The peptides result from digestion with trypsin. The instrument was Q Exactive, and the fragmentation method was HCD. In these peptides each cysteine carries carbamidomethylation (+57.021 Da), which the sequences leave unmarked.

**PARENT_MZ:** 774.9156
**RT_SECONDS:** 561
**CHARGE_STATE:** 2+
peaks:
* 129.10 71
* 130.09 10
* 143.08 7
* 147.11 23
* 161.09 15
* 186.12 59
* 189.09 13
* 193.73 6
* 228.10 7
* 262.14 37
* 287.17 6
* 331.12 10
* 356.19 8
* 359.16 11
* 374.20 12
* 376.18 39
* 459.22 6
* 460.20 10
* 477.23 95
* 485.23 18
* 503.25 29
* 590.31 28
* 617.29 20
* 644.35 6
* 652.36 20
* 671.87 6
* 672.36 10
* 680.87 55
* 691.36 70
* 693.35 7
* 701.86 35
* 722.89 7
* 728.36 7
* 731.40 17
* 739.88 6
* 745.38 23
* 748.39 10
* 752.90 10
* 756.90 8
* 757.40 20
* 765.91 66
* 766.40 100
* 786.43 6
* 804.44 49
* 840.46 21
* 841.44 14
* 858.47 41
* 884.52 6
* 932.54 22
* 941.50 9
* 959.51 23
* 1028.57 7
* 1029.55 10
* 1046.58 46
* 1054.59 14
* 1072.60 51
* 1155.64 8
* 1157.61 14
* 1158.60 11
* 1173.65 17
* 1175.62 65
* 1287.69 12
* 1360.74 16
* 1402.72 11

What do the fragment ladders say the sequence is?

Precursor m/z 774.9156, charge 2+, neutral mass 1547.817 Da.

Here is the y series, read from the C-terminus and starting from water plus a proton (19.018):
y1 147.11: +128.09 = K
y2 262.14: +115.03 = D
y3 376.18: +114.04 = N
y4 477.23: +101.05 = T
y5 590.31: +113.08 = L/I
y6 691.36: +101.05 = T
y7 804.44: +113.08 = L/I
y8 932.54: +128.10 = K
y9 1046.58: +114.04 = N
y10 1175.62: +129.04 = E
y12 1360.74: +185.12 = perhaps G + K (order unknown)
From: last y ion; to: whole peptide (MH+); difference: 188.08 = perhaps S + T (order unknown)

b ladder, read from the N-terminal end, beginning with a proton (1.007):
b2 189.09: +188.08 = perhaps S + T (order unknown)
b4 374.20: +185.11 = perhaps G + K (order unknown)
b5 503.25: +129.05 = E
b6 617.29: +114.04 = N
b7 745.38: +128.09 = K
b8 858.47: +113.09 = L/I
b9 959.51: +101.04 = T
b10 1072.60: +113.09 = L/I
b11 1173.65: +101.05 = T
b12 1287.69: +114.04 = N
b13 1402.72: +115.03 = D
Subtracting water and the last b ion from MH+: 128.09 = K

These singly charged ions give only part of the sequence: <188.08><185.11>ENKLTLTNDK. Mass does not tell L from I, so L stands for either.

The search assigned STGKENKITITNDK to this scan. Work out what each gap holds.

188.08 Da is ST, whose residues add up to 188.080.
185.11 Da is GK, whose residues add up to 185.116.
Calculated mass 1547.816 Da; observed 1547.817 Da.

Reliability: high, 99%
Peaks accounted for: 766.40 (precursor-NH3++), 477.23 (y4), 129.10 (y1-H2O), 691.36 (y6), 765.91 (precursor-H2O++), 1175.62 (y10), 186.12 (int. GK), 680.87 (y12++), 1072.60 (b10), 804.44 (y7), 1046.58 (y9), 858.47 (b8), 376.18 (y3), 262.14 (y2), 701.86 (b13++), 503.25 (b5), 590.31 (y5), 959.51 (b9), 147.11 (y1), 745.38 (b7), 932.54 (y8), 840.46 (b8-H2O), 652.36 (y11++), 617.29 (b6), 485.23 (b5-H2O), 731.40 (y13++), 1173.65 (b11), 1360.74 (y12), 161.09 (a2), 1054.59 (b10-H2O), 1157.61 (y10-H2O), 841.44 (b8-NH3), 189.09 (b2), 374.20 (b4), 1287.69 (b12), 359.16 (y3-NH3), 1158.60 (y10-NH3), 1402.72 (b13), 130.09 (y1-NH3), 672.36 (y12-NH3++), 460.20 (y4-NH3), 1029.55 (y9-NH3), 331.12 (int. TND), 941.50 (b9-H2O), 1155.64 (b11-H2O), 356.19 (b4-H2O), 693.35 (b13-NH3++), 728.36 (b7-NH3), 228.10 (b3-H2O), 722.89 (y13-NH3++), 1028.57 (y9-H2O), 786.43 (y7-H2O), 459.22 (y4-H2O), 671.87 (y12-H2O++), 287.17 (int. TGK), 644.35 (b12++)